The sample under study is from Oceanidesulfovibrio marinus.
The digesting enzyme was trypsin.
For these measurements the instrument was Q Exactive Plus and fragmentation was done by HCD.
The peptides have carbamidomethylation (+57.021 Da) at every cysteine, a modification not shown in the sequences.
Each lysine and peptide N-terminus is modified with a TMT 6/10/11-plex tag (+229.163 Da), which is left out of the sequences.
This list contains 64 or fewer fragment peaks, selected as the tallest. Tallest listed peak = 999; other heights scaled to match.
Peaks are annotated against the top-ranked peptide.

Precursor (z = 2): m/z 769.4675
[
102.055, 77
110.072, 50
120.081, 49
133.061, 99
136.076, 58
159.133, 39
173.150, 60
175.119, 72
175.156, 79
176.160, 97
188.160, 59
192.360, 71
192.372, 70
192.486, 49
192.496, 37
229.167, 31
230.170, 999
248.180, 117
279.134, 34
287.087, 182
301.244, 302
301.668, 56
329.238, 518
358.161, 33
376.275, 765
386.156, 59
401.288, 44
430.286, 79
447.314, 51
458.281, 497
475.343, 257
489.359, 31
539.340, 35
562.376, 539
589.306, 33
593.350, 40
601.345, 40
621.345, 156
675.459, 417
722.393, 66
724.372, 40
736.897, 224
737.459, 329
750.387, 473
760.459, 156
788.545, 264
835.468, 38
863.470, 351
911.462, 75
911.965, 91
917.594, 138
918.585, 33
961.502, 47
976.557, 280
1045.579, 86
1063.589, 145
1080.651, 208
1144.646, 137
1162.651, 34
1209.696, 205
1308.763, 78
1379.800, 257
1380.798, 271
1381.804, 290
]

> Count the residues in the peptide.
9 amino acid residues.

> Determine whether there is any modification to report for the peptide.
No modification to report.

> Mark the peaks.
{"376.28": "y1", "475.34": "y2", "562.38": "y3", "675.46": "y4", "788.55": "y5", "917.59": "y6", "1080.65": "y7", "1209.70": "y8", "329.24": "b1", "458.28": "b2", "621.35": "b3", "750.39": "b4", "863.47": "b5", "976.56": "b6", "1063.59": "b7", "1162.65": "b8", "1045.58": "b7-H2O", "1144.65": "b8-H2O", "301.24": "a1", "430.29": "a2", "593.35": "a3", "722.39": "a4", "760.46": "parent-H2O 2+", "102.06": "imm E", "136.08": "imm Y", "230.17": "cleaved tag"}

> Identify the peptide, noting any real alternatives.
1. VEYEILSVK [99%]